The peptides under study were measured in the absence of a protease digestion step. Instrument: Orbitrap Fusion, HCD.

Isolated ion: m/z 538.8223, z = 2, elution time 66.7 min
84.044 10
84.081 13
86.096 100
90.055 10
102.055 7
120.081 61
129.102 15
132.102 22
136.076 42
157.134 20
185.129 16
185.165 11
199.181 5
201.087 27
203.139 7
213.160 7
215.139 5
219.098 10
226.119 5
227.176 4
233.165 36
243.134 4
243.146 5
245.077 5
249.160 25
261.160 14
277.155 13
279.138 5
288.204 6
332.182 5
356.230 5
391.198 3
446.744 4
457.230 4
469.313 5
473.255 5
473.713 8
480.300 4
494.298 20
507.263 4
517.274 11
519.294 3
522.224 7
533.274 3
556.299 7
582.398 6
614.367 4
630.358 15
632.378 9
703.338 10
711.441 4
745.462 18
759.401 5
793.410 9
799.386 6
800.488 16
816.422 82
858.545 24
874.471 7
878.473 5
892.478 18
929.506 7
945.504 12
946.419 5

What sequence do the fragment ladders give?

The precursor appears at m/z 538.8223 with charge 2+; its neutral mass is 1075.630 Da.

With water plus a proton (19.018) as the starting point, the y ladder from the C-terminus reads:
y1 90.055: +71.037 = A
y2 219.098: +129.043 = E
y3 332.182: +113.084 = L/I
y ion 800.488: +468.306 = a stretch that the mass alone does not identify
End of the y ladder to MH+: 276.15 = a mass that would fit L/I + Y

b ladder from the N-terminus, baseline proton = 1.007:
b2 277.155: +276.148 = a mass that would fit L/I + Y
b3 391.198: +114.043 = N
b4 519.294: +128.096 = K
b5 632.378: +113.084 = L/I
b6 745.462: +113.084 = L/I
b7 858.545: +113.083 = L/I
Spacing between the final b ion and MH+ minus water: 200.08 = a mass that would fit A + E, or C + P

These steps get as far as [276.148]NKLLLEA, leaving the gaps open. L = Leu or Ile.

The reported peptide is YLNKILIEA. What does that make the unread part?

Gap 276.148 -> YL (276.147)
Total: 1075.628 Da calculated, 1075.630 Da from the precursor.

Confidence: 0.99
Labelled peaks: 84.044 = immonium E-H2O, 84.081 = immonium K-NH3, 86.096 = immonium L/I, 90.055 = y1, 102.055 = immonium E, 136.076 = immonium Y, 201.087 = y2-H2O, 219.098 = y2, 249.160 = a2, 277.155 = b2, 332.182 = y3, 356.230 = int(LNK), 391.198 = b3, 469.313 = int(LNKI), 494.298 = b8++, 519.294 = b4, 614.367 = b5-H2O, 632.378 = b5, 745.462 = b6, 800.488 = y7, 858.545 = b7
Likely co-fragmented peptide: VLDEVDQM[Oxidation]L, charge 2, m/z 539.26; its peaks: 132.102 = y1, 213.160 = b2, 279.138 = y2, 457.230 = b4, 522.224 = y4, 556.299 = b5, 799.386 = b7, 946.419 = b8